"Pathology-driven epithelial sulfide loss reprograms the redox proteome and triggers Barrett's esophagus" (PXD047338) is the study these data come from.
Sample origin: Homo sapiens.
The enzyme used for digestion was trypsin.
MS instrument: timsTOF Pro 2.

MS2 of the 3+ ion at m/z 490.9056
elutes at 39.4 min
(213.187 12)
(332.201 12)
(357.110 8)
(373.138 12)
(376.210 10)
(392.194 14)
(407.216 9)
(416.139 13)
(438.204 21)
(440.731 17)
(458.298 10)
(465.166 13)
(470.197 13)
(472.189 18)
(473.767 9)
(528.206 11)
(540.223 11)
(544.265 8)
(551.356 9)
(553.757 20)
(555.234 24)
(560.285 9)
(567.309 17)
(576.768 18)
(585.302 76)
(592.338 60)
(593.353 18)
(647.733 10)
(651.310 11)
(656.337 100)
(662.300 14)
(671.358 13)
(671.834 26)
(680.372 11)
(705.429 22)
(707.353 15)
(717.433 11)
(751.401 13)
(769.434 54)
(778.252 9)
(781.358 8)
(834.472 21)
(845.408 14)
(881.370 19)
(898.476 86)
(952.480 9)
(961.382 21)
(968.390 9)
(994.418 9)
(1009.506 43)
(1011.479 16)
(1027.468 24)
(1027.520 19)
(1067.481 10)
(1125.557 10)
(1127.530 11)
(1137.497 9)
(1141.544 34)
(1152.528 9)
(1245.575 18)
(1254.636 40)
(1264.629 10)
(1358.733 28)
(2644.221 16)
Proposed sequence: ESLNEELAYM[+15.9949]KK (99%)
PTMs: oxidation on M10; Molecular formula: C63H103N15O23S; Error: -8.3 ppm; Matched intensity: 42%; Precursor neutral mass: 1469.695 Da; Cleavage: one end was not made by the enzyme; Residues the ladder does not order: E1-S2, Y9-K12
Peaks accounted for: 585.302 [y4], 656.337 [y5], 769.434 [y6], 898.476 [y7], 1027.520 [y8], 1141.544 [y9], 1254.636 [y10], 705.429 [y6-CH4SO], 834.472 [y7-CH4SO], 440.731 [y7-H2O 2+], 1009.506 [y8-H2O], 555.234 [b5-H2O]